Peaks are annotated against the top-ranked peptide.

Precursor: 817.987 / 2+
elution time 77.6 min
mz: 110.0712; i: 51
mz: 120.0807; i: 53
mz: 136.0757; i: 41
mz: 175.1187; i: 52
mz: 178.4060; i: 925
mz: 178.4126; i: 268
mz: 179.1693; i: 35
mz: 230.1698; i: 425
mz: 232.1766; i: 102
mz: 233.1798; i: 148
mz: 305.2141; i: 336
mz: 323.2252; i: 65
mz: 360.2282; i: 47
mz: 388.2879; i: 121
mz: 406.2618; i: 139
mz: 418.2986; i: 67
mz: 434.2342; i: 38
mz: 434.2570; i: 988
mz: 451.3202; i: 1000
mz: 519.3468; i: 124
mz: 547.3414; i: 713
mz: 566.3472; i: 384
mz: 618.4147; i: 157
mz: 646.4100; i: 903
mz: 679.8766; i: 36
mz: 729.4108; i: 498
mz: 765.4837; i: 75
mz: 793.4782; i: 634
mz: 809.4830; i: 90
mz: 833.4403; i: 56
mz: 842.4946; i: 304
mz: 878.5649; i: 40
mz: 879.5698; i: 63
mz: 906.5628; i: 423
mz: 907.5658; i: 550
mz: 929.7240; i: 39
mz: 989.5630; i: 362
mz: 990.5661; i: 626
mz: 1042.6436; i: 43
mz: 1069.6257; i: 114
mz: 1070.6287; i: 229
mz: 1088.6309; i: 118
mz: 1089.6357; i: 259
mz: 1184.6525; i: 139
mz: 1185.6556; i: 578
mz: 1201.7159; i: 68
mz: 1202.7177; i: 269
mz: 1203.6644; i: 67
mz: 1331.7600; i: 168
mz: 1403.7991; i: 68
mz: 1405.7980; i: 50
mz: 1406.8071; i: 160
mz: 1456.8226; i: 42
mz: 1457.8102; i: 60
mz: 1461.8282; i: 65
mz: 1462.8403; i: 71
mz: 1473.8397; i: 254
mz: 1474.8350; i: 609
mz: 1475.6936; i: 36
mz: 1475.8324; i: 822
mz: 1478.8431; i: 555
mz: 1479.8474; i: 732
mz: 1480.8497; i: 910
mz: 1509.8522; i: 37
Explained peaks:
m/z 120.0807: imm F
m/z 136.0757: imm Y
m/z 305.2141: whole tag
m/z 360.2282: internal LVF
m/z 406.2618: a1
m/z 434.2570: b1
m/z 451.3202: y1
m/z 519.3468: a2
m/z 547.3414: b2
m/z 566.3472: y2
m/z 618.4147: a3
m/z 646.4100: b3
m/z 729.4108: y3
m/z 765.4837: a4
m/z 793.4782: b4
m/z 842.4946: y4
m/z 878.5649: a5
m/z 906.5628: b5
m/z 989.5630: y5
m/z 1069.6257: b6
m/z 1070.6287: y6-H2O
m/z 1088.6309: y6
m/z 1184.6525: b7
m/z 1201.7159: y7
Possible peptides:
* (+304.21)-ELVFLYDK(+304.21), 0.99
Modifications: a TMTpro tag on the N-terminus and a TMTpro tag on K8 | Formula: C66[13C]14H125N11[15N]4O20 | Explained intensity: 45% | Bonds covered: 7 of 7 | Observed mass: 1633.959 Da

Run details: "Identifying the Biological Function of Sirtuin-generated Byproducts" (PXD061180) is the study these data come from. Species of origin: Homo sapiens. Sample details: strain: HCT116; material: cell lysate; extract: soluble fraction after 48-58 °C heat gradient; multiplexed treatments: water control, O-acetyl-ADP-ribose, ADP-ribose, nicotinamide, NAD, AMP (1 mM each). Proteins were proteolysed with trypsin. Instrument and fragmentation method: Orbitrap Fusion Lumos, HCD.